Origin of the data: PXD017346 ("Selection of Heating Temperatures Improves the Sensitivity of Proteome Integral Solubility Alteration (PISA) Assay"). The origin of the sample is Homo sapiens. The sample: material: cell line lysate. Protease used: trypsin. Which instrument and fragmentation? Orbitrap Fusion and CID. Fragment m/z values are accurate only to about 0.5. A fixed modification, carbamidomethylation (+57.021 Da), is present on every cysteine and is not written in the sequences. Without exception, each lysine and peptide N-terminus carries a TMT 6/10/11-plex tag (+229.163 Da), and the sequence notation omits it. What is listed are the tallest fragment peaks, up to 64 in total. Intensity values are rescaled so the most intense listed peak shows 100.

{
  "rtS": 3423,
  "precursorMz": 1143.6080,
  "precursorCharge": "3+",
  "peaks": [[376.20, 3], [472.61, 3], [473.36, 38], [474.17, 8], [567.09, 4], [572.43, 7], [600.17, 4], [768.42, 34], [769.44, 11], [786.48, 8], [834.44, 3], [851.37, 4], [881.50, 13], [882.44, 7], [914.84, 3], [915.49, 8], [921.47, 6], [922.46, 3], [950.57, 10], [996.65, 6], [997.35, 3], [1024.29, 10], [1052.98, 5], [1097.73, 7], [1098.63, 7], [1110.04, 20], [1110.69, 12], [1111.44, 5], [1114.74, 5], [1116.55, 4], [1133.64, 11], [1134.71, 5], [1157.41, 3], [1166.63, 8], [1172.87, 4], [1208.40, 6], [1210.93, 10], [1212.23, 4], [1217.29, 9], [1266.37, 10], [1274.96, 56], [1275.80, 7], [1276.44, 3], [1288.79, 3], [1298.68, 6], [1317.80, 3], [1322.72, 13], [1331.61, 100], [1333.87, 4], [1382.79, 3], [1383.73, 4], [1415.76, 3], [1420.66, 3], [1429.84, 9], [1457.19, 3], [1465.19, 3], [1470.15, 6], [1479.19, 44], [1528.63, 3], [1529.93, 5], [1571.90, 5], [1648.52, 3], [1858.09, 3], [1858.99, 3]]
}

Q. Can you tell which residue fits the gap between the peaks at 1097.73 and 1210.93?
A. The gap is 113.20, which matches leucine or isoleucine (L/I), residue mass 113.08.

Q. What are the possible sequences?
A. NGAAGPHSPDPLLDEQAFGDLTDLPVVPK - 99%

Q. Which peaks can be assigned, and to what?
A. y1 at 376.20, y2 at 473.36, y2+i at 474.17, y3 at 572.43, b5 at 600.17, y5 at 768.42, y5+i at 769.44, b14^2 at 786.48, b7 at 834.44, y6 at 881.50, y6+i at 882.44, b8 at 921.47, b8+i at 922.46, b17^2 at 950.57, y7 at 996.65, b18^2 at 1024.29, y8 at 1097.73, b20^2 at 1110.04, b10-17 at 1116.55, b10 at 1133.64, b10+i at 1134.71, b21^2 at 1166.63, y9 at 1210.93, b22^2 at 1217.29, b23^2 at 1274.96, b24^2 at 1331.61, y11 at 1382.79, y26^2 or b27^2 at 1479.19, y12 at 1529.93, b14 at 1571.90, y15 at 1858.09, y15+i at 1858.99